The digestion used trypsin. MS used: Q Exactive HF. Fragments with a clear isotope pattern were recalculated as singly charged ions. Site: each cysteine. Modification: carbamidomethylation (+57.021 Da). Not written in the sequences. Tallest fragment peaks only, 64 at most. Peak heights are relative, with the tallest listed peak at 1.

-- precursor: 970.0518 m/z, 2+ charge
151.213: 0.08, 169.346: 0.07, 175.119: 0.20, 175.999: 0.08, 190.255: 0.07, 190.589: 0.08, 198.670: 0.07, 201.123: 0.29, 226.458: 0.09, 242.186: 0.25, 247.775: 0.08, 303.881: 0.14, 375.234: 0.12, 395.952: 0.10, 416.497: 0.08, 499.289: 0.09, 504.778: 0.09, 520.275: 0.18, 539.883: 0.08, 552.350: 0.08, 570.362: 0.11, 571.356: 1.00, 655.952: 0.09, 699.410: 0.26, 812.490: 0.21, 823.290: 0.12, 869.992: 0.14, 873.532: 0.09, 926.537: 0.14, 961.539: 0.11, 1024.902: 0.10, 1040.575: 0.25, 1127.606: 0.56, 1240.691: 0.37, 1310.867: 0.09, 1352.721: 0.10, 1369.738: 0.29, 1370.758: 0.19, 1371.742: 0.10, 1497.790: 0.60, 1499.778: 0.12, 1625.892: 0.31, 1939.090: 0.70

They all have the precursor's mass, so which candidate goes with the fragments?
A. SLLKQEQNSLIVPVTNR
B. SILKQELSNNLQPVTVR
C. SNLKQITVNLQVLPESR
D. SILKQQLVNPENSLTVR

Best fit: B
b and y ions matched to peaks: 10 for A, 15 for B, 2 for C and 9 for D.

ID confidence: confident, 99%
Fragment assignments:
mz,ion
571.356,y5
1939.090,prec
1497.790,y13
1127.606,b10
1240.691,b11
1625.892,y14
201.123,b2
1369.738,y12
699.410,b6
242.186,int(LK)
1040.575,y9
812.490,b7
175.119,y1
926.537,y8
869.992,y15²⁺
375.234,y3
570.362,b5
961.539,prec-NH3²⁺
1352.721,y12-NH3
499.289,int(LKQE)
552.350,b5-H2O